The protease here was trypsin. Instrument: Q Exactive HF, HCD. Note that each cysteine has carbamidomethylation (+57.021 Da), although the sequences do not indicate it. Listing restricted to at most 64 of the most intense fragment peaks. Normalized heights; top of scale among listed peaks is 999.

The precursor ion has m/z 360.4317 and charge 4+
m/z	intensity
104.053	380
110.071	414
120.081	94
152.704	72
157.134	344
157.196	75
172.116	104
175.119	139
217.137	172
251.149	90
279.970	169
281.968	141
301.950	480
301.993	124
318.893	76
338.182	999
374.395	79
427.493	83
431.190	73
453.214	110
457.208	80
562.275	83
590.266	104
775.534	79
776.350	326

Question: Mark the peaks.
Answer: 175.12 y(1)+, 338.18 y(2)+, 453.21 y(3)+, 590.27 y(4)+, 776.35 y(5)+, 457.21 y(6)++, 562.28 y(8)++, 217.14 a(2)+, 251.15 internal LH, 104.05 M immonium, 110.07 H immonium

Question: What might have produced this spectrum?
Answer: {"MLAPLHWHDYR": "99%"}

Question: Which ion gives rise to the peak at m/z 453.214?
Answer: m/z 453.214 is y(3)+: the last 3 residues (DYR), charge 1+.

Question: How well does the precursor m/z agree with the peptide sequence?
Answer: The m/z should be 360.4317 in theory, so the error is +0.1 ppm.